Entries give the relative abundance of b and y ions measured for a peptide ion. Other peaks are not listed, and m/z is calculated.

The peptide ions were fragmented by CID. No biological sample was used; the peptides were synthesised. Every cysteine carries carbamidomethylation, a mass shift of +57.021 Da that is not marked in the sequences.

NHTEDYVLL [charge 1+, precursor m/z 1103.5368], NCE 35
482.199:3 [b4+]
597.226:8 [b5+]
760.290:27 [b6+]
852.435:1 [y7+]
859.358:99 [b7+]
972.442:100 [b8+]
989.494:3 [y8+]

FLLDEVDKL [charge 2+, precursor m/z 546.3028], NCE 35
260.197:5 [y2+]
261.160:39 [b2+]
374.244:7 [b3+]
375.224:8 [y3+]
416.227:3 [y7++]
472.769:3 [y8++]
474.292:6 [y4+]
480.755:5 [b8++]
489.271:6 [b4+]
603.335:8 [y5+]
618.313:6 [b5+]
717.382:8 [b6+]
718.362:36 [y6+]
831.446:100 [y7+]
832.409:41 [b7+]
944.530:3 [y8+]
960.504:17 [b8+]

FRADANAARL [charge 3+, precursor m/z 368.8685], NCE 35
132.102:5 [y1+]
188.111:2 [b3++]
215.642:11 [y4++]
245.624:5 [b4++]
272.664:20 [y5++]
281.143:21 [b5++]
288.203:80 [y2+]
304.177:5 [b2+]
308.182:6 [y6++]
338.164:66 [b6++]
359.240:100 [y3+]
373.683:4 [b7++]
375.214:2 [b3+]
401.214:57 [y8++]
409.201:3 [b8++]
430.277:62 [y4+]
479.265:24 [y9++]
487.252:17 [b9++]
490.241:22 [b4+]
544.320:6 [y5+]
561.278:24 [b5+]
675.321:9 [b6+]
730.384:1 [y7+]

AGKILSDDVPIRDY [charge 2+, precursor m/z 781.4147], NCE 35
257.161:3 [b3+]
370.245:22 [b4+]
453.209:10 [y3+]
483.329:21 [b5+]
566.293:3 [y4+]
570.361:7 [b6+]
633.364:6 [b12++]
663.346:100 [y5+]
685.388:13 [b7+]
690.878:16 [b13++]
717.385:5 [y12++]
745.896:2 [y13++]
762.414:28 [y6+]
800.415:17 [b8+]
877.441:22 [y7+]
899.483:49 [b9+]
992.468:16 [y8+]
1079.500:46 [y9+]
1109.620:7 [b11+]
1192.584:44 [y10+]
1305.668:16 [y11+]

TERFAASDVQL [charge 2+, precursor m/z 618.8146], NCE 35
231.098:2 [b2+]
260.160:19 [y2+]
359.229:5 [y3+]
387.199:6 [b3+]
439.704:15 [b8++]
474.256:8 [y4+]
489.238:53 [b9++]
503.769:9 [y9++]
534.267:6 [b4+]
553.267:100 [b10++]
561.288:18 [y5+]
568.291:4 [y10++]
605.304:17 [b5+]
632.325:5 [y6+]
676.341:26 [b6+]
703.362:4 [y7+]
763.373:20 [b7+]
850.430:5 [y8+]
878.400:28 [b8+]
977.469:79 [b9+]
1006.532:3 [y9+]
1105.527:5 [b10+]

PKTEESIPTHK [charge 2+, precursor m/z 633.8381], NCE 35
226.155:37 [b2+]
284.172:6 [y2+]
327.203:8 [b3+]
336.664:4 [b6++]
385.219:4 [y3+]
456.245:10 [b4+]
482.272:94 [y4+]
521.264:6 [y9++]
560.785:18 [b10++]
585.288:63 [b5+]
595.356:12 [y5+]
672.320:8 [b6+]
682.388:29 [y6+]
785.404:100 [b7+]
811.431:27 [y7+]
882.457:4 [b8+]
940.473:22 [y8+]
983.504:12 [b9+]
1041.521:100 [y9+]
1120.563:14 [b10+]

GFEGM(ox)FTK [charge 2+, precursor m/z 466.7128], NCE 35
147.113:20 [y1+]
205.097:44 [b2+]
248.160:5 [y2+]
334.140:13 [b3+]
364.668:8 [y6++]
395.229:98 [y3+]
438.202:41 [y7++]
538.197:3 [b5+]
542.264:5 [y4+]
599.286:74 [y5+]
685.265:3 [b6+]
728.328:100 [y6+]
786.313:77 [b7+]

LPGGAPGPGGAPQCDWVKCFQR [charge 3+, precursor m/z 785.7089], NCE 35
369.689:1 [y5++]
396.224:6 [b5+]
512.263:3 [y7++]
550.298:1 [b7+]
610.277:4 [y4+]
738.372:4 [y5+]
762.348:8 [y11++]
826.377:1 [y13++]
832.431:4 [b11+]
837.440:1 [y6+]
854.888:1 [y14++]
903.414:11 [y15++]
931.925:6 [y16++]
980.451:100 [y17++]
1015.970:3 [y18++]
1023.519:2 [y7+]
1044.481:3 [y19++]
1072.991:13 [y20++]
1121.518:2 [y21++]
1332.600:2 [b15+]
1523.688:1 [y11+]

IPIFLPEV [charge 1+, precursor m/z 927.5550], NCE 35
324.228:3 [b3+]
344.182:21 [y3+]
457.266:8 [y4+]
471.297:94 [b4+]
584.381:100 [b5+]
604.334:5 [y5+]
681.433:3 [b6+]
810.476:13 [b7+]
814.471:4 [y7+]

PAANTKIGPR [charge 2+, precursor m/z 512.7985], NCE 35
169.097:15 [b2+]
175.119:7 [y1+]
240.134:12 [b3+]
272.172:13 [y2+]
285.690:1 [y5++]
329.193:55 [y3+]
336.214:2 [y6++]
354.177:11 [b4+]
393.235:9 [y7++]
428.754:100 [y8++]
442.277:73 [y4+]
455.225:11 [b5+]
464.272:60 [y9++]
570.372:30 [y5+]
583.320:19 [b6+]
671.420:33 [y6+]
696.404:16 [b7+]
753.425:5 [b8+]
785.463:41 [y7+]
850.478:4 [b9+]
856.500:52 [y8+]
927.537:17 [y9+]

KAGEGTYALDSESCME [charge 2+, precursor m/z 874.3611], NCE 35
279.101:2 [y2+]
389.690:2 [b8++]
439.132:5 [y3+]
443.225:1 [b5+]
526.164:5 [y4+]
544.273:4 [b6+]
655.206:5 [y5+]
707.336:11 [b7+]
735.314:19 [b14++]
742.238:16 [y6+]
778.373:14 [b8+]
800.835:100 [b15++]
857.265:34 [y7+]
891.457:15 [b9+]
970.349:8 [y8+]
1006.484:19 [b10+]
1041.386:8 [y9+]
1093.516:10 [b11+]
1204.450:7 [y10+]
1222.559:10 [b12+]
1305.497:2 [y11+]
1309.591:6 [b13+]
1362.519:2 [y12+]
1469.621:10 [b14+]
1491.561:1 [y13+]
1548.583:2 [y14+]
1619.620:1 [y15+]

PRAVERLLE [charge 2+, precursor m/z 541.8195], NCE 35
212.637:3 [b4++]
254.161:28 [b2+]
261.145:10 [y2+]
325.198:6 [b3+]
355.209:57 [b6++]
374.229:2 [y3+]
379.724:2 [y6++]
411.751:39 [b7++]
424.267:11 [b4+]
468.293:100 [b8++]
493.293:20 [y8++]
530.330:34 [y4+]
553.309:29 [b5+]
659.372:10 [y5+]
709.410:3 [b6+]
758.441:15 [y6+]
822.494:2 [b7+]
829.478:76 [y7+]
935.578:1 [b8+]

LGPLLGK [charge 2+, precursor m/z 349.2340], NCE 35
171.113:23 [b2+]
204.134:5 [y2+]
264.181:100 [y5++]
292.692:3 [y6++]
317.218:5 [y3+]
381.250:2 [b4+]
430.302:3 [y4+]
494.334:6 [b5+]
527.355:54 [y5+]
584.377:26 [y6+]

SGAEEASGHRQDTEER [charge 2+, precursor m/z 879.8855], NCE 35
304.162:38 [y2+]
433.204:2 [y3+]
474.183:2 [b5+]
491.720:2 [b10++]
534.252:93 [y4+]
535.752:23 [y8++]
564.263:3 [y9++]
607.779:2 [y10++]
613.263:3 [b12++]
632.252:4 [b7+]
643.298:37 [y11++]
649.279:5 [y5+]
663.787:2 [b13++]
707.819:31 [y12++]
728.308:2 [b14++]
772.340:2 [y13++]
777.337:14 [y6+]
792.830:11 [b15++]
807.859:8 [y14++]
826.333:6 [b9+]
982.434:10 [b10+]
1070.497:2 [y8+]
1110.492:6 [b11+]
1127.519:2 [y9+]
1225.519:100 [b12+]
1326.567:2 [b13+]
1455.609:31 [b14+]
1584.652:18 [b15+]